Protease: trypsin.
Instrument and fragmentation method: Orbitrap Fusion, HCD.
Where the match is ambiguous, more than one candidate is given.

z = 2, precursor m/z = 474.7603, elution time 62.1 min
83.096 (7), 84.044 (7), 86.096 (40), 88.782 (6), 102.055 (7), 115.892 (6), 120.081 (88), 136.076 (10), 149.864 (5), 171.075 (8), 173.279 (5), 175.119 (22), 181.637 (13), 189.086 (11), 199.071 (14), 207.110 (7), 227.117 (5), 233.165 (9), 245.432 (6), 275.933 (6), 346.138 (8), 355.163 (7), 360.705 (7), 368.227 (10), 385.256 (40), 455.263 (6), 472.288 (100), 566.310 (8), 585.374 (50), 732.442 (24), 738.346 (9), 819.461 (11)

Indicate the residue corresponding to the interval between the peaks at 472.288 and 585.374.
That is a gap of 113.086, so it matches leucine or isoleucine (L/I) (residue mass 113.084).

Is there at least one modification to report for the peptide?
No modification to report.

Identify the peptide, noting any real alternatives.
ESFLSPIR 0.99

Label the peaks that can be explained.
175.119	y1 +R
385.256	y3 +PI
472.288	y4 +S
585.374	y5 +L
732.442	y6 +F
368.227	y3-NH3
455.263	y4-NH3
199.071	b2-H2O
346.138	b3-H2O
102.055	a1
189.086	a2
84.044	imm E-H2O
86.096	imm L/I
120.081	imm F